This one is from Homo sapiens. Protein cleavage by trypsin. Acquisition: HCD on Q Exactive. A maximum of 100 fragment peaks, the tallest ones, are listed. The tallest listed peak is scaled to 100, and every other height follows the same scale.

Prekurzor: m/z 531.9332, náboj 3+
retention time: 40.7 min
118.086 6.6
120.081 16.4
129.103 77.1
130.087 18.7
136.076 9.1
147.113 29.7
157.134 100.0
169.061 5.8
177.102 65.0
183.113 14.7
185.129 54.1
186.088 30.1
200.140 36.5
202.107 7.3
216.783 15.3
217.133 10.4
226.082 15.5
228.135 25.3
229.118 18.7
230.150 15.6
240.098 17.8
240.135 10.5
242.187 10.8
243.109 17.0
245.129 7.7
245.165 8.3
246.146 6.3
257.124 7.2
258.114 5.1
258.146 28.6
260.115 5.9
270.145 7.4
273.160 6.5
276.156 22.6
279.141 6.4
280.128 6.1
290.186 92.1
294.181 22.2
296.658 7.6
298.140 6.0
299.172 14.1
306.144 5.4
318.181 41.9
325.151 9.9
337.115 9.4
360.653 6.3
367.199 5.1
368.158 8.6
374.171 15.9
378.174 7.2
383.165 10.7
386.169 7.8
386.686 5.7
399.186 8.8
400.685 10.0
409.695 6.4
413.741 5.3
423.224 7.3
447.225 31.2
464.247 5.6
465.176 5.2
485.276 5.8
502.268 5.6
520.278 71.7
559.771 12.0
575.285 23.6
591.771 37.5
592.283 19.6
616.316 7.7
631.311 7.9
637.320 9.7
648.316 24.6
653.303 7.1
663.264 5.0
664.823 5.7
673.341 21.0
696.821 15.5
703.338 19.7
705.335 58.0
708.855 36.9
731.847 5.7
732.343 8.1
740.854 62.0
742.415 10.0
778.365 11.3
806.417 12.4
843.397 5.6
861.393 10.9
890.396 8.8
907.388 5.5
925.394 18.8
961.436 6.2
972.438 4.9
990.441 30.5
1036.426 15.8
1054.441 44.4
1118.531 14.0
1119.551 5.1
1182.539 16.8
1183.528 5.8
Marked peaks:
- immonium F, 120.081
- y1-H2O, 129.103
- y1-NH3, 130.087
- y1, 147.113
- a2, 157.134
- b2, 185.129
- y2-H2O, 258.146
- y2, 276.156
- b3, 299.172
- internal EPF, 374.171
- y3, 423.224
- internal NLKE, 485.276
- y4-H2O, 502.268
- y4, 520.278
- y9-CH4SO²⁺, 559.771
- y9²⁺, 591.771
- y10-CH4SO²⁺, 616.316
- y5-H2O, 631.311
- y10²⁺, 648.316
- y11-CH4SO²⁺, 673.341
- y11-NH3²⁺, 696.821
- y11²⁺, 705.335
- y12-CH4SO²⁺, 708.855
- y12-H2O²⁺, 731.847
- y12-NH3²⁺, 732.343
- y12²⁺, 740.854
- y6, 778.365
- y7-H2O, 907.388
- y7, 925.394
- y8-CH4SO, 990.441
- y8-H2O, 1036.426
- y8, 1054.441
- y9-CH4SO, 1118.531
- y9, 1182.539
Best hit: LANLKEM(ox)EEPFEK
Reliability: confident
Chemical formula: C70H112N16O24S | Calculated monoisotopic mass: 1592.7756 Da | Mass error: +1.4 ppm | Share of listed intensity explained: 51% | Bond coverage: 11 of 12 | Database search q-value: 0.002 | Termini: one end was not made by the enzyme